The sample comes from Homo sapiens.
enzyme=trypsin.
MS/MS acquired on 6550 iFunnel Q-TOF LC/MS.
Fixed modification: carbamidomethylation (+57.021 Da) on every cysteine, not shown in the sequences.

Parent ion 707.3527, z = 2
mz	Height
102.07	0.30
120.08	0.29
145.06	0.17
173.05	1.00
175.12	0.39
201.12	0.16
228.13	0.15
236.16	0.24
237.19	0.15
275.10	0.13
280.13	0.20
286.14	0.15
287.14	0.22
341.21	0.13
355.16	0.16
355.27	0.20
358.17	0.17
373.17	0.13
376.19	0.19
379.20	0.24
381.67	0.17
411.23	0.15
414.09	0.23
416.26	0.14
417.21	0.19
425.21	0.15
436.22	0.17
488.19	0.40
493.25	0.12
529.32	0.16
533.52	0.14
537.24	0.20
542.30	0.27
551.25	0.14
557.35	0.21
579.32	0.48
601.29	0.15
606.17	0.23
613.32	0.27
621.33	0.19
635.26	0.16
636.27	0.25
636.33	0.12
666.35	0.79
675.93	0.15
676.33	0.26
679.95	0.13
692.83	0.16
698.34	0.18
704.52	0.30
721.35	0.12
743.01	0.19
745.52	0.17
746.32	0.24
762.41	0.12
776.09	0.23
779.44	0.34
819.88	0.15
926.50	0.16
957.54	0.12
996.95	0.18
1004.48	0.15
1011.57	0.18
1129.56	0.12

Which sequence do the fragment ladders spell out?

Precursor neutral mass is 1412.691 Da (m/z 707.3527, charge state 2+).

Series: y; read from: C-terminus; start: water plus a proton (19.018):
y1 175.12: +156.10 = R
y3 416.26: +241.14 = a gap consistent with L/I + Q
y4 579.32: +163.06 = Y
y5 666.35: +87.03 = S
y6 779.44: +113.09 = L/I
y7 926.50: +147.06 = F
Delta mass, final y ion to intact peptide (MH+): 487.20 = a gap (residues unknown)

b series | from N-terminus | start H+ (1.007):
b? 173.05: +172.04 = a gap consistent with D + G
b? 286.14: +113.09 = L/I
b? 373.17: +87.03 = S
b? 488.19: +115.02 = D
b? 635.26: +147.07 = F

What the steps support is {172.04}LSDFLSY{241.14}R; they leave the rest open. L is written for L/I.

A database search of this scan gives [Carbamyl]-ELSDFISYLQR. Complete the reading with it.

172.04 = [Carbamyl]-E (calculated 172.048)
241.14 = LQ (calculated 241.143)
The peptide's calculated mass is 1412.694 Da.

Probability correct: 90%
Annotation: 120.08 (immonium F) | 145.06 (a1) | 173.05 (b1) | 175.12 (y1) | 286.14 (b2) | 355.16 (b3-H2O) | 373.17 (b3) | 376.19 (int. DFI) | 416.26 (y3) | 488.19 (b4) | 579.32 (y4) | 621.33 (y10²⁺) | 635.26 (b5) | 666.35 (y5) | 698.34 (precursor-H2O²⁺) | 762.41 (y6-NH3) | 779.44 (y6) | 926.50 (y7)